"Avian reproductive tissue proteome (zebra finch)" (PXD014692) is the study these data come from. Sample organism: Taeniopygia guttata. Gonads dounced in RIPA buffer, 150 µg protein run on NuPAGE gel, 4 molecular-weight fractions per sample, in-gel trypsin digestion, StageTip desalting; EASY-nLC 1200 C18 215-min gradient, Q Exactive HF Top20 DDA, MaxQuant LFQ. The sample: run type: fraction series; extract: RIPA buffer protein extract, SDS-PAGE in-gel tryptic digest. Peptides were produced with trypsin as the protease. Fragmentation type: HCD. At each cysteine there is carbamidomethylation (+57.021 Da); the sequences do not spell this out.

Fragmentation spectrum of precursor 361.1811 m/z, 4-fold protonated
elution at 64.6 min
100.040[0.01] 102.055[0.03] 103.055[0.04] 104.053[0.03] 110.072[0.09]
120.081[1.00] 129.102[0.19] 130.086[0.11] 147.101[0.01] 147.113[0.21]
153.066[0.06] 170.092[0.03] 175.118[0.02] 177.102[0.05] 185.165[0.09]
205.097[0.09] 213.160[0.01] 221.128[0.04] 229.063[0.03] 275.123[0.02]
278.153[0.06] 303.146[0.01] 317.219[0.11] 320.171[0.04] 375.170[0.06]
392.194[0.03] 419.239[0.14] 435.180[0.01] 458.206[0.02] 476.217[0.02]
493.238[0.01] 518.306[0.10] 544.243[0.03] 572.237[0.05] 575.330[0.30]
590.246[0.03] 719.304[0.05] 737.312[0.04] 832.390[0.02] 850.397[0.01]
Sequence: EWHHFLVTNMK (prob. 99%)
Chemical formula: C67H96N18O16S
Precursor mass error: -1.3 ppm
Share of listed intensity explained: 66%
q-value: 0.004
Precursor neutral mass: 1440.695 Da
Order not fixed by the main ion series: E1-H4
Peak assignments:
102.06: a_1
104.05: imm(M)
110.07: imm(H)
120.08: imm(F)
129.10: y_1-H2O
130.09: y_1-NH3
147.11: y_1
185.17: int LV-CO
213.16: int LV
275.12: int HH
278.15: y_2
375.17: y_3-NH3
392.19: y_3
435.18: b_3-H2O
476.22: y_4-NH3
493.24: y_4
572.24: b_4-H2O
590.25: b_4
719.30: b_5-H2O
737.31: b_5
832.39: b_6-H2O
850.40: b_6